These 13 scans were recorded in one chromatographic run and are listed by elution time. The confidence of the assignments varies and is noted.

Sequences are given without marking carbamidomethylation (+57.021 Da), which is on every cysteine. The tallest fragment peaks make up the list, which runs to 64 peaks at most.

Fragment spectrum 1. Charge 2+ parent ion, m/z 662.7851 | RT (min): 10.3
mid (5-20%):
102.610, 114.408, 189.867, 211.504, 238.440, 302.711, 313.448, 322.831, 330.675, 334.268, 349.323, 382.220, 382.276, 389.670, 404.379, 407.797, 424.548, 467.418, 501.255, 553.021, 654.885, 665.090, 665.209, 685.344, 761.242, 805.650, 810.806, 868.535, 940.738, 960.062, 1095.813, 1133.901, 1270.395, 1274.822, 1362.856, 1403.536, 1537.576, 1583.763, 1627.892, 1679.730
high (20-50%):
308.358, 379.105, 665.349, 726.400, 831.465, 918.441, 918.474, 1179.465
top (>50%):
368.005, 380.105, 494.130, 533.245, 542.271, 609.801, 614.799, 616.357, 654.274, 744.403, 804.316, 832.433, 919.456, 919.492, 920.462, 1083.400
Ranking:
#1 YY(ph)SSENTRPK [60%]
#2 Y(ph)YSSENTRPK [20%]
#3 none of these [20%]
Ions assigned, assuming the first: 379.105 (a2+), 494.130 (b3+), 654.274 (prec-NH3++), 726.400 (y6-H2O+), 744.403 (y6+), 918.474 (y8+)

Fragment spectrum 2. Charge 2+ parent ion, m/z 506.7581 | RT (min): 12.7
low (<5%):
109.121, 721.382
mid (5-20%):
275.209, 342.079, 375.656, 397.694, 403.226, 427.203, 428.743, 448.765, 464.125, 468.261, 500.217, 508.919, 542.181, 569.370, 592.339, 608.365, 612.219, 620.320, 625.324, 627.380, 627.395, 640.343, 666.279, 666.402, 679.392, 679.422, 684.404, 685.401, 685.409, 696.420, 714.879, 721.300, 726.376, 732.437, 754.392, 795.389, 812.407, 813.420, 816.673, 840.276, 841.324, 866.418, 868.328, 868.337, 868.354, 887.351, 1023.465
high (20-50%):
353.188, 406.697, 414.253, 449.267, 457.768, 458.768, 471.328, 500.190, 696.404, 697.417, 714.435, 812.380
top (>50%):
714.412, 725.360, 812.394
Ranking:
#1 SLSSS(ph)PVKK [90%]
#2 SLSS(ph)SPVKK [10%]
Ions assigned, assuming the first: 275.209 (y2+), 397.694 (y7-H2O++), 406.697 (y7++), 414.253 (y8-H3PO4++), 457.768 (prec-H3PO4++), 471.328 (y4+), 542.181 (b5+), 620.320 (y5-H2O+), 627.380 (y6-H3PO4+), 714.412 (y7-H3PO4+), 725.360 (y6+), 812.394 (y7+), 866.418 (b8+)

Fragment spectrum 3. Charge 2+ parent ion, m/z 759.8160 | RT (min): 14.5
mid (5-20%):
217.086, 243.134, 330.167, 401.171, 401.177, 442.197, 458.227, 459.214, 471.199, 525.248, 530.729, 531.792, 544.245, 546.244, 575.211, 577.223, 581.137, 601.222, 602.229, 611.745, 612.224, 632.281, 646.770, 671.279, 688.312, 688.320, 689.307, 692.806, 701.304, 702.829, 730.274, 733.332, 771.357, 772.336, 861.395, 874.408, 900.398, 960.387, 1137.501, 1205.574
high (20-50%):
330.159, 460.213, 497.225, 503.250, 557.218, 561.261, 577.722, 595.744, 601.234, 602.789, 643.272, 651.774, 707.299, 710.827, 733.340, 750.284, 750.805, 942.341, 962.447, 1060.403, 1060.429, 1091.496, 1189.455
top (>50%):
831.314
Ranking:
#1 SEIETQTEGS(ph)TEK [55%]
#2 SEIETQTEGST(ph)EK [40%]
Ions assigned, assuming the first: 217.086 (b2+), 243.134 (internal-EI), 330.167 (b3+), 459.214 (b4+), 503.250 (y5-H3PO4+), 546.244 (y10-H3PO4++), 601.222 (y5+), 602.789 (y11-H3PO4++), 632.281 (y6-H3PO4+), 643.272 (y11-NH3++), 651.774 (y11++), 671.279 (b6-NH3+), 688.312 (b6+), 707.299 (y12-H2O++), 710.827 (prec-H3PO4++), 730.274 (y6+), 733.332 (y7-H3PO4+), 750.805 (prec-H2O++), 771.357 (b7-H2O+), 772.336 (b7-NH3+), 831.314 (y7+), 861.395 (y8-H3PO4+), 900.398 (b8-H2O+), 942.341 (y8-NH3+), 962.447 (y9-H3PO4+), 1060.429 (y9+), 1091.496 (y10-H3PO4+), 1189.455 (y10+)

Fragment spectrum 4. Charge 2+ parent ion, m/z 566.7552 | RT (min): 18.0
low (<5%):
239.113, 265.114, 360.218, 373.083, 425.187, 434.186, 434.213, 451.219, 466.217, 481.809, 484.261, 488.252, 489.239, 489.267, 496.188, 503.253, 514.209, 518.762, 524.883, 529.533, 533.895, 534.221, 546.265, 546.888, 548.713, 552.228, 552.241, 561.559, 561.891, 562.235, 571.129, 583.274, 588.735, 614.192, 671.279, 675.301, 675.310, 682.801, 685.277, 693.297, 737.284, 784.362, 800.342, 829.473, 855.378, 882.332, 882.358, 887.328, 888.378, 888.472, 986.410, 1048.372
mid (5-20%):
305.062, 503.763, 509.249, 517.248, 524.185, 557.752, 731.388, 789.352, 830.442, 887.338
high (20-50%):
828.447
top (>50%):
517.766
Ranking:
#1 S(ph)HPELENVK [99%]
Ions assigned: 305.062 (b2+), 360.218 (y3+), 489.267 (y4+), 517.766 (prec-H3PO4++), 546.265 (b5-H3PO4+), 557.752 (prec-H2O++), 583.274 (internal-PELEN), 675.310 (b6-H3PO4+), 731.388 (y6+), 789.352 (b7-H3PO4+), 828.447 (y7+), 887.328 (b7+), 986.410 (b8+)

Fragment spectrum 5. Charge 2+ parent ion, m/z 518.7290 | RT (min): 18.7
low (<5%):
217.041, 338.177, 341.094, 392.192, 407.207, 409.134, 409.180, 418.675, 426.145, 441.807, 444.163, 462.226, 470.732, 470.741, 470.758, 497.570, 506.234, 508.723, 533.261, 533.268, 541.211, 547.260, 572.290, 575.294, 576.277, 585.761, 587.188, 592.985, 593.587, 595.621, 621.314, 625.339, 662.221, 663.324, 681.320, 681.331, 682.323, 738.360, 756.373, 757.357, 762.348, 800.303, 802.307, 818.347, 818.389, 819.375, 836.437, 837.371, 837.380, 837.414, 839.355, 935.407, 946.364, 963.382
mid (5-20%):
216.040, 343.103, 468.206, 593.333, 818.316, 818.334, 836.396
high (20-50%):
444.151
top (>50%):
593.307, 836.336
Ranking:
#1 TVY(ph)PASYR [99%]
Ions assigned: 338.177 (y2+), 341.094 (internal-Y(ph)P), 407.207 (y3-H2O+), 418.675 (y6++), 426.145 (b3-H2O+), 444.151 (b3+), 468.206 (y7++), 541.211 (b4+), 575.294 (y5-H2O+), 576.277 (y5-NH3+), 593.307 (y5+), 818.316 (y6-H2O+), 836.336 (y6+), 935.407 (y7+)

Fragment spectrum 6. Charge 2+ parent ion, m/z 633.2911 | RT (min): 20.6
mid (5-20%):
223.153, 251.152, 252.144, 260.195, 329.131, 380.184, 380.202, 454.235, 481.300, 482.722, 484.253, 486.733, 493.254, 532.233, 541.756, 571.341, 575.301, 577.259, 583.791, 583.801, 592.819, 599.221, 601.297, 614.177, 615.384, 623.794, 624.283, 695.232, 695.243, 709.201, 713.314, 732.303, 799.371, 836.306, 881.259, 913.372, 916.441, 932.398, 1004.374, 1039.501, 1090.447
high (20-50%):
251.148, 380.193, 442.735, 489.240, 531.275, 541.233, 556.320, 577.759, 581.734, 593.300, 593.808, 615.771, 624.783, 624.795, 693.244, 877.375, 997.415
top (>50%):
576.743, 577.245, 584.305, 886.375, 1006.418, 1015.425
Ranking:
#1 LHESY(ph)GNPLR [90%]
Ions assigned: 223.153 (a2+), 251.152 (b2+), 380.193 (b3+), 556.320 (y5+), 576.743 (y9++), 584.305 (prec-H3PO4++), 624.283 (prec-H2O++), 624.783 (prec-NH3++), 886.375 (y7+), 997.415 (y8-H2O+), 1015.425 (y8+)

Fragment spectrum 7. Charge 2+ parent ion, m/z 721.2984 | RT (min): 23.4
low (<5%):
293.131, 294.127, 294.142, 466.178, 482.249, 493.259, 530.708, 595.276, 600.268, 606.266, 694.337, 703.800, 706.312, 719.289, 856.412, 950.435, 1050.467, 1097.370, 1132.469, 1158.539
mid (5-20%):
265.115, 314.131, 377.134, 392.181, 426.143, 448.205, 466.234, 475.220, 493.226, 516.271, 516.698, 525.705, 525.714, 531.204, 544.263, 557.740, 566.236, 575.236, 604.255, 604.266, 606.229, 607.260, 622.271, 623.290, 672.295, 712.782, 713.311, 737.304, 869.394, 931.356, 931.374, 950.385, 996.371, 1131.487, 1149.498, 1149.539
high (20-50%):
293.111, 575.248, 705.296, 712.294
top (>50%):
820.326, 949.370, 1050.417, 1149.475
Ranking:
#1 YEVTEDVY(ph)TSR [99%]
Ions assigned: 265.115 (a2+), 293.111 (b2+), 392.181 (b3+), 466.178 (y7-H2O++), 475.220 (b4-H2O+), 493.226 (b4+), 516.698 (y8-H2O++), 525.714 (y8++), 566.236 (y9-H2O++), 575.248 (y9++), 604.266 (b5-H2O+), 606.229 (y4+), 622.271 (b5+), 705.296 (y5+), 712.294 (prec-H2O++), 712.782 (prec-NH3++), 719.289 (b6-H2O+), 737.304 (b6+), 820.326 (y6+), 931.356 (y7-H2O+), 949.370 (y7+), 1050.417 (y8+), 1131.487 (y9-H2O+), 1132.469 (y9-NH3+), 1149.475 (y9+)

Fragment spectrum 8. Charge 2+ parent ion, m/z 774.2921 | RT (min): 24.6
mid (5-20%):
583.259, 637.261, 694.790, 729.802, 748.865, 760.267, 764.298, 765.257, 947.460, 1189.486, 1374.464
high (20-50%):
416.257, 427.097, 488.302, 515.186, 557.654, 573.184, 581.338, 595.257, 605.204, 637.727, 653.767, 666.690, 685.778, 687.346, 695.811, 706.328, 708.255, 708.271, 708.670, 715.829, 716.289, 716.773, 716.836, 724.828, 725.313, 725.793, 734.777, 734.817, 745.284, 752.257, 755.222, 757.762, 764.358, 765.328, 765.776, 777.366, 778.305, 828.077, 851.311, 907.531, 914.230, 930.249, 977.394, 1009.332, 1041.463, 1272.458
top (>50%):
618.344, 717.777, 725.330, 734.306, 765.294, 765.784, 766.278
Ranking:
#1 DY(ph)GRY(ph)DMAQLR [90%]
Ions assigned: 416.257 (y3+), 557.654 (b8-H2O++), 595.257 (y9++), 618.344 (y5+), 708.271 (y10-NH3++), 716.773 (y10++), 725.313 (prec-H3PO4++), 765.294 (prec-H2O++), 765.776 (prec-NH3++), 930.249 (b6+)

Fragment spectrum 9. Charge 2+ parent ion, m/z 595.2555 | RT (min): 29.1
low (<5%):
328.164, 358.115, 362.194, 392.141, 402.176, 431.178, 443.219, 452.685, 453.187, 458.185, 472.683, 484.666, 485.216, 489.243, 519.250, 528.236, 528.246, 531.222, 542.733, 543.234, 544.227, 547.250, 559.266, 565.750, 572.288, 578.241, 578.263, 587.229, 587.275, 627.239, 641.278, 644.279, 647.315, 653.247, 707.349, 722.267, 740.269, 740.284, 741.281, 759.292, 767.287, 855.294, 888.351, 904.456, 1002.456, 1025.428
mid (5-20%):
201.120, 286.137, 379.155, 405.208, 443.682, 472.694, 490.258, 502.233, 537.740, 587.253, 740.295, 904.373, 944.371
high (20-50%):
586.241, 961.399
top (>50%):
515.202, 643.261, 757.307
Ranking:
#1 DLGFNGAPY(ph)R [99%]
Ions assigned: 201.120 (a2+), 286.137 (b3+), 379.155 (y6++), 452.685 (y7++), 472.683 (y8-NH3++), 515.202 (y3+), 537.740 (y9++), 547.250 (b5+), 586.241 (y4+), 587.253 (b6-NH3+), 643.261 (y5+), 740.269 (y6-NH3+), 757.307 (y6+), 904.373 (y7+), 944.371 (y8-NH3+), 961.399 (y8+)

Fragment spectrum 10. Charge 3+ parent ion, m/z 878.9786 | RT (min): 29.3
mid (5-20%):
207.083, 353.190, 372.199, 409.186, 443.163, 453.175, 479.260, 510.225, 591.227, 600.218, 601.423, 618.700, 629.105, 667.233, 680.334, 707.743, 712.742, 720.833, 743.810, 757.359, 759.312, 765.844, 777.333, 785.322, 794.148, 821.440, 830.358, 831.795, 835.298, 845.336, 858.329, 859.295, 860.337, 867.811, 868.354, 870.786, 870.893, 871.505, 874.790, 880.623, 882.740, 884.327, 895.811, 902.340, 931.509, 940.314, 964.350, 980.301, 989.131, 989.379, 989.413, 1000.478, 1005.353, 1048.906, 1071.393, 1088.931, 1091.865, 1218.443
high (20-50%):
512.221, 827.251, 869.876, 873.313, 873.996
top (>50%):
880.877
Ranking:
#1 FGTM(ox)SSMSGADDTVY(ph)MEY(ph)HSSR [55%]
#2 none of these [45%]
Ions assigned: 453.175 (b4+), 707.743 (y10-H2O++), 831.795 (y12++), 858.329 (y6+), 873.313 (prec-NH3+++), 884.327 (b9-H2O+), 895.811 (y14++), 902.340 (b9+), 1091.865 (y18++)

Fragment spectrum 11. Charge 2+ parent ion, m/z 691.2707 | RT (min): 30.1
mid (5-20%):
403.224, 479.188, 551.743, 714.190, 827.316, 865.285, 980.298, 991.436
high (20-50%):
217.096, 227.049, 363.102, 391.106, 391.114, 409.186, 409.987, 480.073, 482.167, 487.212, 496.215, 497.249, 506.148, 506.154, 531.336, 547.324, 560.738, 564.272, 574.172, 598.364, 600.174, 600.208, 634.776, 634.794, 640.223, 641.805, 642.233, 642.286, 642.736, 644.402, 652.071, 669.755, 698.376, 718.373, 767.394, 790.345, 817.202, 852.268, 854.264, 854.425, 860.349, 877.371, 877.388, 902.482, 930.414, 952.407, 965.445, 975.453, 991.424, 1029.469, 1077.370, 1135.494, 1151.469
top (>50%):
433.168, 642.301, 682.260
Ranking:
#1 Y(ph)FNSY(ph)TLTGR [80%]
#2 none of these [20%]
Ions assigned: 391.106 (b2+), 487.212 (y8-H2O++), 496.215 (y8++), 547.324 (y5+), 560.738 (y9-H2O++), 574.172 (b4-H2O+), 642.286 (prec-H3PO4++), 682.260 (prec-H2O++), 790.345 (y6+), 817.202 (b5-H2O+), 860.349 (y7-NH3+), 877.388 (y7+), 991.424 (y8+)

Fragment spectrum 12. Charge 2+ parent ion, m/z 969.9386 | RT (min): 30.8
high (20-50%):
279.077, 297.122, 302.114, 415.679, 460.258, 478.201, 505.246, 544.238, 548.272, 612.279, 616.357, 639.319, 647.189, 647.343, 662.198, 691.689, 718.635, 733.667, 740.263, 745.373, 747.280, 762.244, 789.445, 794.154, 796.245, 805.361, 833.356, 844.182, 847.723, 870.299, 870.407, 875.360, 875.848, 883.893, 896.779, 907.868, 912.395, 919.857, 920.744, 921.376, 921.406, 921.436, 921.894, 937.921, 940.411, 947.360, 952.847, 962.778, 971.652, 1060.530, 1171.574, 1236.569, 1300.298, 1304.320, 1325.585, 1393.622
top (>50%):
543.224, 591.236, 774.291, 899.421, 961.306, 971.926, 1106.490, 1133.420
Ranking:
#1 AEDFQIEGY(ph)NPHPTIK [55%]
#2 none of these [45%]
Ions assigned: 591.236 (b5+), 833.356 (b7+), 1106.490 (y9+), 1133.420 (b9+)

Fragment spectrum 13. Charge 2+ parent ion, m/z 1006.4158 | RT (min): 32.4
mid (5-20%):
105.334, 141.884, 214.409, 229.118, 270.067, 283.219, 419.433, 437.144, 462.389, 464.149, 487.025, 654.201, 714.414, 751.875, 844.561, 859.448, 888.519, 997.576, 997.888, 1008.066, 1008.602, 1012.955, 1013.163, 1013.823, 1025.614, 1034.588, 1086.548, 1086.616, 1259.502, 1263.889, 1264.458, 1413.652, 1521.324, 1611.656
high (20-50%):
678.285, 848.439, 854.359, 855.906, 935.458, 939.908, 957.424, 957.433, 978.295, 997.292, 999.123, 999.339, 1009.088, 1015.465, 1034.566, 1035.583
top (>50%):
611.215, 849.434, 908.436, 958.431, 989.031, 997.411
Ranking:
#1 KGSS(ph)GNAS(ph)EVSVACLTER [25%]
#2 KGS(ph)SGNAS(ph)EVSVACLTER [25%]
#3 none of these [50%]
Ions assigned, assuming the first: 611.215 (b6+), 848.439 (y7+), 935.458 (y8+), 957.424 (prec-H3PO4++), 978.295 (b9+), 997.411 (prec-H2O++), 997.888 (prec-NH3++)

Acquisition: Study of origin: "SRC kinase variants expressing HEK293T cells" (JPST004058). Derived from Homo sapiens. Sample details: strain: HEK293T; material: cell lysate; extract: TiO2 phosphopeptide enrichment. Proteins were subjected to digestion with trypsin.